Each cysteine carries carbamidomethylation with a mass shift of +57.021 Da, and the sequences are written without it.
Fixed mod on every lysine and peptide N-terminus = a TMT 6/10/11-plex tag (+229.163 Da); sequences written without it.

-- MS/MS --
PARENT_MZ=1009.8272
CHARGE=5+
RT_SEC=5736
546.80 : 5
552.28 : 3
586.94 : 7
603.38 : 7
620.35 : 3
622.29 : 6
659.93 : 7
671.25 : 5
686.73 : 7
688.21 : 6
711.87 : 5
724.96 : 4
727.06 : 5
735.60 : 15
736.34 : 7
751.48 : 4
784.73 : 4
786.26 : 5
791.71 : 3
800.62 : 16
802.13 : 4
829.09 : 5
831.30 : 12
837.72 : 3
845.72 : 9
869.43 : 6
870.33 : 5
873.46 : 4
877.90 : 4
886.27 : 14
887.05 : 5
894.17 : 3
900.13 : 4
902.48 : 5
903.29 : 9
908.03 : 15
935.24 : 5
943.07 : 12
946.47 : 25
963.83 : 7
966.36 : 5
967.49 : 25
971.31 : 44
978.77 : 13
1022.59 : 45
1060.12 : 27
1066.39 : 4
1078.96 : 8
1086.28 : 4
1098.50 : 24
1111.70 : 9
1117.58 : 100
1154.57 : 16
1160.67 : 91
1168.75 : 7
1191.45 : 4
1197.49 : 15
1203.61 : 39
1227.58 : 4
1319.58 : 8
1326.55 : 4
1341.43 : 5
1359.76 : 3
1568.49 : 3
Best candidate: MES[+79.9663]EGGADDS[+79.9663]AEEGDLLDDDDNEDRGDDQLELIKDDEK, very likely, 90%
Chemical formula: C189[13C]12H319N48[15N]3O93P2S
Explained intensity: 17%
Backbone bonds with an ion: 7 of 37
Protein's organism: Homo sapiens
Neutral mass: 5044.100 Da
Residues the ladder does not order: M1-E4, G5-A7, D9-E12, E13-E31, L32-K34, D36-K38
Peak labels:
620.35	y_3
735.60	y_4
659.93	y_7 2+
786.26	b_4
971.31	b_7
1086.28	b_8
1568.49	b_12
688.21	b_4-H3PO4
873.46	b_7-H3PO4
1341.43	b_11-H3PO4
886.27	b_15-H3PO4 2+
943.07	b_16-H3PO4 2+
1154.57	b_19-H2O 2+

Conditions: The sample analysed here came from Homo sapiens. Recorded for this sample: strain: HEK293T; material: cells; extract: phosphopeptide enrichment (Fe-NTA); fraction: 2. Protease used: trypsin. Instrument and fragmentation method: Orbitrap Fusion Lumos, CID. Low-resolution MS/MS; allow 0.5 m/z on fragment masses.